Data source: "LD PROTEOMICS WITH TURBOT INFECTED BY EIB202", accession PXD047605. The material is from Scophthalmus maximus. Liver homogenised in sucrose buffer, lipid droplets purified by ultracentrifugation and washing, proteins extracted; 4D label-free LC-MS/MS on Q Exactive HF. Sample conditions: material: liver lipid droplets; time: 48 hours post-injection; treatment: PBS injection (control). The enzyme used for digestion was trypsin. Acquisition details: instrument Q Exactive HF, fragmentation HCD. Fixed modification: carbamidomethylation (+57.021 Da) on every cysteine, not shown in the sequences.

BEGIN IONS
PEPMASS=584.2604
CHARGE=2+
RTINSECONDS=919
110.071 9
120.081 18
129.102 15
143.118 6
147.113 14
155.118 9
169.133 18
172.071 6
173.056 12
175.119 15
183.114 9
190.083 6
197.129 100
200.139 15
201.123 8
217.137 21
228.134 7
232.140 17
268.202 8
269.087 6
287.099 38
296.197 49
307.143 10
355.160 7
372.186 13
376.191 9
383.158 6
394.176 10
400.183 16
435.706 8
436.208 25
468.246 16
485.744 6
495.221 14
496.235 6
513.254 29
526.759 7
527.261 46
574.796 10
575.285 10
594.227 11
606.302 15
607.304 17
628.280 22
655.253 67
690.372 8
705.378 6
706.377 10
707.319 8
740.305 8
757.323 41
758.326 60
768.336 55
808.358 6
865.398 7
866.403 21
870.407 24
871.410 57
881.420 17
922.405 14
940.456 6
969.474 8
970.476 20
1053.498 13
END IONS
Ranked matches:
1) N(deam)GNLICTSCK: probable, 90%
2) NGN(deam)LICTSCK: outside chance, 5%
Positional isomers that this scan does not fully resolve.
Formula: C45H78N14O18S2 | Error: +0.2 ppm | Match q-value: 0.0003 | Precursor neutral mass: 1166.506 Da | Stretches of unproven order: N1-G2
Peaks accounted for (best match): 129.102 y1-H2O, 147.113 y1, 173.056 b2, 269.087 b3-H2O, 287.099 b3, 307.143 y2, 372.186 a4, 383.158 b4-NH3, 394.176 y3, 400.183 b4, 495.221 y4, 496.235 b5-NH3, 655.253 y5, 757.323 b7-NH3, 768.336 y6, 881.420 y7